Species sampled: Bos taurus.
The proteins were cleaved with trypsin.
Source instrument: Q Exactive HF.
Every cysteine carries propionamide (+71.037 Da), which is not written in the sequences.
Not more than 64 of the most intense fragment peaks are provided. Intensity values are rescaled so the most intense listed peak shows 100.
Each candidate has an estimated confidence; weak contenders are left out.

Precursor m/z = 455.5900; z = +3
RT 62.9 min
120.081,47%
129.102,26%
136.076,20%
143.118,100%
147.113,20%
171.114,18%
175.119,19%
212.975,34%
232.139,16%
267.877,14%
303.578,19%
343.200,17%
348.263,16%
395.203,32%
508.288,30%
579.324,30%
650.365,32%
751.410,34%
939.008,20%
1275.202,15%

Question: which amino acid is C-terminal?
R, that is, arginine.

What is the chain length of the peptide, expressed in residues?
Number of residues: 14.

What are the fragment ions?
* 175.119 = y1 +R
* 232.139 = y2 +G
* 395.203 = y3 +Y
* 508.288 = y4 +L
* 579.324 = y5 +A
* 650.365 = y6 +A
* 751.410 = y7 +T
* 171.114 = b2 +GL
* 143.118 = a2
* 343.200 = internal VTAA
* 136.076 = imm Y

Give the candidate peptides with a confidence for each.
1. GLSSGLVTAALYGR (prob. 99%)